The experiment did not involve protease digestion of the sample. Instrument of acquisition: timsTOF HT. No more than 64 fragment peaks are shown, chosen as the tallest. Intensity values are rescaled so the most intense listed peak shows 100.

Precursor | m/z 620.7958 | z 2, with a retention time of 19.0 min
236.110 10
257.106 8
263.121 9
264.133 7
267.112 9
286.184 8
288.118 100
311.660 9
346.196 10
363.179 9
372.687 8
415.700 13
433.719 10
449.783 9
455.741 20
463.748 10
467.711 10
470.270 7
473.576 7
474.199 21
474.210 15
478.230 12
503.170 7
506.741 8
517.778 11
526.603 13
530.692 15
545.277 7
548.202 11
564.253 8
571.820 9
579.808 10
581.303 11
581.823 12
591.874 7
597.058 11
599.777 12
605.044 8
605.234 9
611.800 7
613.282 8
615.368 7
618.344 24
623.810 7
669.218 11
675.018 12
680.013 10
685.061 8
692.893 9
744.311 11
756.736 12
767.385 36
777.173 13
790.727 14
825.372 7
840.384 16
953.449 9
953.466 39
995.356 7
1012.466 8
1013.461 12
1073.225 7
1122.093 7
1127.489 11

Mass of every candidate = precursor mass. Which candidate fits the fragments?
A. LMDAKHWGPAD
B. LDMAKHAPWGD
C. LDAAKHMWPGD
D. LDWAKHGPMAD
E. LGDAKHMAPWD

Answer: C, LDAAKHMWPGD.

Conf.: 0.99
Matched peaks: y3+ at 288.118, y4+ at 474.199, y9++ at 506.741, b10-H2O++ at 545.277, y10++ at 564.253, y5+ at 605.234, b6-H2O+ at 618.344, b7+ at 767.385, b8+ at 953.466, y9+ at 1012.466, y10+ at 1127.489